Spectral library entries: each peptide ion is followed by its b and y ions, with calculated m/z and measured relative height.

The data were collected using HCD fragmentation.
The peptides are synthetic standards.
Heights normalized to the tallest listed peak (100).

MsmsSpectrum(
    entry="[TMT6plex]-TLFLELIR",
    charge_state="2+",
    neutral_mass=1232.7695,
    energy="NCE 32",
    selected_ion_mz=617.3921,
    mz_values=[175.119,288.203,331.218,401.287,444.302,530.330,591.370,643.414,704.454,790.482,833.497,903.566,946.581,1059.665],
    intensity_values=[80,5,25,47,17,6,26,9,24,20,100,29,69,25],
    annotation=["y1","y2","b1","y3","b2","y4","b3","y5","b4","y6","b5","y7","b6","b7"]
)

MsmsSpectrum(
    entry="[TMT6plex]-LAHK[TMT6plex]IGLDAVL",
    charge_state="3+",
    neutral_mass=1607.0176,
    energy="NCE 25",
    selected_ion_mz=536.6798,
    mz_values=[132.102,231.170,454.808,511.350,539.860,596.403,653.916,689.435,738.969],
    intensity_values=[10,10,10,10,5,8,18,100,38],
    annotation=["y1","y2","b4++","b5++","b6++","b7++","b8++","b9++","b10++"]
)

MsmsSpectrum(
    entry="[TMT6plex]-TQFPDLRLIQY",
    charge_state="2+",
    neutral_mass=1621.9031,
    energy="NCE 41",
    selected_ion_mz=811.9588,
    mz_values=[182.081,310.140,331.218,459.276,544.309,600.851,606.345,657.393,692.409,703.398,721.422,805.493,818.425,920.520,931.509,1017.573,1164.641,1292.700],
    intensity_values=[2,3,20,38,10,2,39,2,5,1,3,100,61,2,8,13,5,6],
    annotation=["y1","y2","b1","b2","b7++","b8++","b3","b9++","y5","b4","b10++","y6","b5","y7","b6","y8","y9","y10"]
)

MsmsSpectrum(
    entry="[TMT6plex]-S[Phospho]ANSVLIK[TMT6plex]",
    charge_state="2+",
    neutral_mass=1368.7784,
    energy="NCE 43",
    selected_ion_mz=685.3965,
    mz_values=[376.276,397.169,489.360,582.249,602.444,701.512,788.544,881.433,902.587,973.624],
    intensity_values=[100,16,43,4,36,7,6,1,3,2],
    annotation=["y1","b1","y2","b3","y3","y4","y5","b6","y6","y7"]
)

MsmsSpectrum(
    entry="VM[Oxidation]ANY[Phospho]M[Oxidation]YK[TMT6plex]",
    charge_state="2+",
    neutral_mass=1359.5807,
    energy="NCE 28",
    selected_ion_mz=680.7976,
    mz_values=[247.111,318.148,376.276,432.191,465.206,522.227,539.339,557.746,631.263,675.221,686.374,822.256,929.404,985.320,1043.447,1114.484],
    intensity_values=[100,44,79,15,7,24,61,91,58,21,45,6,35,3,44,97],
    annotation=["b2","b3","y1","b4","y4++","y5++","y2","y6++","y7++","b5","y3","b6","y4","b7","y5","y6"]
)

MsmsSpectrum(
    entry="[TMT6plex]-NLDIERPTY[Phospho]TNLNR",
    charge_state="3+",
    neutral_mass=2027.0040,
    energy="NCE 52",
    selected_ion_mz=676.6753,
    mz_values=[175.119,289.162,344.213,402.246,457.297,485.780,516.289,572.324,584.830,617.337,685.408,814.451,860.366,1058.467],
    intensity_values=[56,11,55,7,22,3,6,100,2,6,9,6,1,2],
    annotation=["y1","y2","b1","y3","b2","b6++","y4","b3","b8++","y5","b4","b5","y6","y8"]
)

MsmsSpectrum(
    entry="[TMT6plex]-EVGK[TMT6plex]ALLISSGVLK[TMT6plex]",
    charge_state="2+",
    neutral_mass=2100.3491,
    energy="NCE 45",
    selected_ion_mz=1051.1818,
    mz_values=[359.213,376.276,458.281,489.360,515.303,585.387,588.428,641.929,645.450,685.445,732.482,757.471,819.514,872.561,932.598,943.598,1045.682,1056.682,1158.766,1169.766,1229.803,1282.850,1369.882,1513.935],
    intensity_values=[99,77,33,45,21,28,9,6,17,4,12,5,21,100,12,77,6,64,4,33,3,10,4,4],
    annotation=["b1","y1","b2","y2","b3","b7++","y3","b8++","y4","b9++","y5","b11++","y6","b4","y7","b5","y8","b6","y9","b7","y10","b8","b9","b11"]
)

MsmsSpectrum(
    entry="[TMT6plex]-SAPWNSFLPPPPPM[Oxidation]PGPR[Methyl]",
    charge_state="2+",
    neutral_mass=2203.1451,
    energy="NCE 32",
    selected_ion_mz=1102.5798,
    mz_values=[189.135,317.202,388.239,440.262,485.292,536.784,671.371,781.403,785.414,872.446,878.455,975.508,1019.515,1072.561,1132.599,1185.645,1229.652,1332.713,1533.788,1816.920],
    intensity_values=[3,13,39,7,3,3,7,4,13,16,5,12,45,67,100,6,7,2,2,2],
    annotation=["y1","b1","b2","y4","b3","y10++","b4","y7","b5","b6","y8","y9","b7","y10","b8","y11","b9","y12","y14","y16"]
)